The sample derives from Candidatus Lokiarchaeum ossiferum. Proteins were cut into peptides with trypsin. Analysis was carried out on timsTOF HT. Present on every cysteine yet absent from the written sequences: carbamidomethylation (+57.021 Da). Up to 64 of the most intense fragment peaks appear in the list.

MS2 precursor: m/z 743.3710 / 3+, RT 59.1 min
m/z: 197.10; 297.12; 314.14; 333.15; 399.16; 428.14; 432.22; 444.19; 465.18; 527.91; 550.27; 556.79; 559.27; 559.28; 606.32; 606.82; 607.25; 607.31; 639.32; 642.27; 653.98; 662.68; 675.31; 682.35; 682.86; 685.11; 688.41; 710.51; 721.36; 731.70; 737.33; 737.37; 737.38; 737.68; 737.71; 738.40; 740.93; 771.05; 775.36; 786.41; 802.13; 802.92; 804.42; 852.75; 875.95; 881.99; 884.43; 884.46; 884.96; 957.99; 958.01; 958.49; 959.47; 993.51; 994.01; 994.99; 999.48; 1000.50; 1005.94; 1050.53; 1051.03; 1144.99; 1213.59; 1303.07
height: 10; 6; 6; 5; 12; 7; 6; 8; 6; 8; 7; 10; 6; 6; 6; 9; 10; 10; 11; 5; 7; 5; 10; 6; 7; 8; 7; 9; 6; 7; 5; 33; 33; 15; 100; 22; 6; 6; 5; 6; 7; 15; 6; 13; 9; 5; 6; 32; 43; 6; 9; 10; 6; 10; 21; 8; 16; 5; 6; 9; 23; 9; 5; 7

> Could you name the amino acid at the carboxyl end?
Arginine, symbol R.

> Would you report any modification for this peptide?
No, nothing to report.

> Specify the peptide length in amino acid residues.
Residue count: 18.

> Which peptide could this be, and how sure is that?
{"QNAFYEILHLPNLNEEQR": 0.99}

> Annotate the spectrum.
432.22 = y3, 675.31 = y5, 999.48 = y8, 556.79 = y9 2+, 738.40 = y12 2+, 802.92 = y13 2+, 884.46 = y14 2+, 957.99 = y15 2+, 993.51 = y16 2+, 1050.53 = y17 2+, 314.14 = b3, 884.43 = y7-H2O, 875.95 = y14-NH3 2+, 297.12 = b3-NH3, 444.19 = b4-NH3, 607.25 = b5-NH3, 550.27 = b9-NH3 2+, 606.32 = b10-H2O 2+, 606.82 = b10-NH3 2+, 737.37 = precursor-H2O 3+, 737.71 = precursor-NH3 3+, 884.96 = y14 2+ iso1, 958.49 = y15 2+ iso1, 994.01 = y16 2+ iso1